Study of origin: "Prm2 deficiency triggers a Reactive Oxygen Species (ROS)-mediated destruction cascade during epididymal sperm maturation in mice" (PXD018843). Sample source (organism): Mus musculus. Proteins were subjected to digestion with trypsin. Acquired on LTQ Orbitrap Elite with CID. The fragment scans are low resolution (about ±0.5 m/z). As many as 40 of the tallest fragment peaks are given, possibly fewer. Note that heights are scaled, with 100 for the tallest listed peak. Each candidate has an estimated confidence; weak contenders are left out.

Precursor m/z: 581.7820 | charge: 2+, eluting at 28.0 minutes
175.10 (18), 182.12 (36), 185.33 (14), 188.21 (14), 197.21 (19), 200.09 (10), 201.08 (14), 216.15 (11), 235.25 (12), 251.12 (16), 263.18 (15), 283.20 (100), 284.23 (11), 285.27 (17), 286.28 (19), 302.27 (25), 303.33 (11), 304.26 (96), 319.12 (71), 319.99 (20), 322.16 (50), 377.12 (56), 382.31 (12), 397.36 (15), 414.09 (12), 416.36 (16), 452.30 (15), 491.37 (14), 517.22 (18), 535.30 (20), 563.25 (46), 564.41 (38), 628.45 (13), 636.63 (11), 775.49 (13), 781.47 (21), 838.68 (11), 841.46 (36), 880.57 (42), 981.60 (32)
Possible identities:
1. HLAPGGTM(ox)VTY	95%
Mods: oxidation on M8
Elemental formula: C51H79N13O16S
Calculated mass: 1161.5488 Da
Mass error: +0.5 ppm
Intensity explained: 44%
Bond coverage: 5 of 10
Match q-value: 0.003
Species: Mus musculus
Peptide ends: one end was not made by the enzyme
Peak identities: {"182.12": "y1", "251.12": "b2", "283.20": "y2", "304.26": "b3-H2O", "322.16": "b3", "382.31": "y3", "491.37": "b10²⁺", "781.47": "b8", "841.46": "y8", "880.57": "b9", "981.60": "b10"}